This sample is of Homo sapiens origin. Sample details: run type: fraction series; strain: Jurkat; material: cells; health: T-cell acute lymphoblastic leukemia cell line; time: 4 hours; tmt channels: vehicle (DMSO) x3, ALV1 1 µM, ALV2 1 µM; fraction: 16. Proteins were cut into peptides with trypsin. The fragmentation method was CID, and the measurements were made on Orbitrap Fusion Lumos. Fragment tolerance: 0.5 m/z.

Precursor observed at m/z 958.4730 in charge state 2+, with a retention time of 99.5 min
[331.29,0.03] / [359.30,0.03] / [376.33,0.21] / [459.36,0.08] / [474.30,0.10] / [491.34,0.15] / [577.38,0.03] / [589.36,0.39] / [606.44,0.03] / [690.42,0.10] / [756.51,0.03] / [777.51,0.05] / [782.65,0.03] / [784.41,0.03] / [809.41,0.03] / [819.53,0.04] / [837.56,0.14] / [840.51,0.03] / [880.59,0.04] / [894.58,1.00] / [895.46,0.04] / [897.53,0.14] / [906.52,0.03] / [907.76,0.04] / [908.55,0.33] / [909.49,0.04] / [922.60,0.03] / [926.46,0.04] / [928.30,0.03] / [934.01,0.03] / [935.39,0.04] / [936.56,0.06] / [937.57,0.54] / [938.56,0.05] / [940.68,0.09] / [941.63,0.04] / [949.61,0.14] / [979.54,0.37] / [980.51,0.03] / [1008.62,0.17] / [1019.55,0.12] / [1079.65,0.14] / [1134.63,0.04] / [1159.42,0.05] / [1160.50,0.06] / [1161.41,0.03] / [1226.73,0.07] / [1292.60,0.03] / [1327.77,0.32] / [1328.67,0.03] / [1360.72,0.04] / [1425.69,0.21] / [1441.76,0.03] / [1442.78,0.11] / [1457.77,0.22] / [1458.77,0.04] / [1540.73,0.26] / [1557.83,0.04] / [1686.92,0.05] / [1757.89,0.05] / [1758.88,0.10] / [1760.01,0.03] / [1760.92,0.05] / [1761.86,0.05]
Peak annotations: 376.33 [y1+ +K[TMT6plex]], 491.34 [y2+ +D], 606.44 [y3+ +D], 840.51 [y5+ +SF], 937.57 [y6+ +P], 1008.62 [y7+ +A], 1079.65 [y8+ +A], 1226.73 [y9+ +F], 1327.77 [y10+ +T], 1442.78 [y11+ +D], 1557.83 [y12+ +D], 474.30 [b2+ +[TMT6plex]-ED], 589.36 [b3+ +D], 690.42 [b4+ +T], 837.56 [b5+ +F], 908.55 [b6+ +A], 979.54 [b7+ +A], 1425.69 [b11+], 1540.73 [b12+ +D], 819.53 [b5-H2O+], 1292.60 [b10-H2O+], 331.29 [a1+], 809.41 [a5+], 880.59 [a6+], 949.61 [precursor-H2O++], 909.49 [b6+ 13C], 938.56 [y6+ 13C], 980.51 [b7+ 13C], 1328.67 [y10+ 13C]
Assignment: [TMT6plex]-EDDTFAAPSFDDK[TMT6plex]
Estimated confidence: 99%
Next best: none close
Modifications: a TMT 6/10/11-plex tag on the N-terminus and a TMT 6/10/11-plex tag on K13
Calculated monoisotopic mass: 1914.9253 Da
Precursor mass error: +3.2 ppm
Matched intensity: 59%
Bonds covered: 11 of 12
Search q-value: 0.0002
Protein match: Diacylglycerol kinase delta (DGKD, Q16760)
Protein's organism: Homo sapiens
Measured neutral mass: 1914.931 Da
Residues whose order the peaks leave open: S9-F10